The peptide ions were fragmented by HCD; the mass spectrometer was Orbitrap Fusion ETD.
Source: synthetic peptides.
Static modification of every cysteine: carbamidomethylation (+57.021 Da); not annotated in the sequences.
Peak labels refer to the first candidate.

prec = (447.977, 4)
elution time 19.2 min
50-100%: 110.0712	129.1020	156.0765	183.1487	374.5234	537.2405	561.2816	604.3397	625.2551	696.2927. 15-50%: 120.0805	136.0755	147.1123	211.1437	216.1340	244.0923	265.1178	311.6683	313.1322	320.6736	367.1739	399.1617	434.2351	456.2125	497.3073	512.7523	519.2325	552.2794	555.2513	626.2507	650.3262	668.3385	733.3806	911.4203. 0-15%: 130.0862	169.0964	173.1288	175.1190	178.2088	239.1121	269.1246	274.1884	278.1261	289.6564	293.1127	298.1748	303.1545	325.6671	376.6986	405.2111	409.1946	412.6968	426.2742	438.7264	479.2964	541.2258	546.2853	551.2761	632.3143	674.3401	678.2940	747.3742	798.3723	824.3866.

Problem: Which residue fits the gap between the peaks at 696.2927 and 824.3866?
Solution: A residue mass of 128.0950, that of lysine (K), matches the observed gap of 128.0939.

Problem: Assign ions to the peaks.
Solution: 156.0765 y1 +H; 399.1617 y3 +NE; 625.2551 y5 +PE; 313.1322 y5^2; 696.2927 y6 +A; 824.3866 y7 +K; 412.6968 y7^2; 911.4203 y8 +S; 456.2125 y8^2; 512.7523 y9^2 +L; 561.2816 y10^2 +P; 374.5234 y10^3; 367.1739 b3 +TQH; 555.2513 b5 +TS; 278.1261 b5^2; 668.3385 b6 +L; 552.2794 y10-H2O^2; 537.2405 b5-H2O; 269.1246 b5-H2O^2; 650.3262 b6-H2O; 325.6671 b6-H2O^2; 747.3742 b7-H2O; 169.0964 internal-AP; 183.1487 internal-LP-CO; 211.1437 internal-LP; 216.1340 internal-SK; 239.1121 internal-HT; 244.0923 internal-EN; 298.1748 internal-SLP; 426.2742 internal-PLSK; 497.3073 internal-PLSKA; 110.0712 immonium H; 626.2507 y5 isotope

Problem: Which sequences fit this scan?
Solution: TQHTSLPLSKAPENEH (secure, 99%)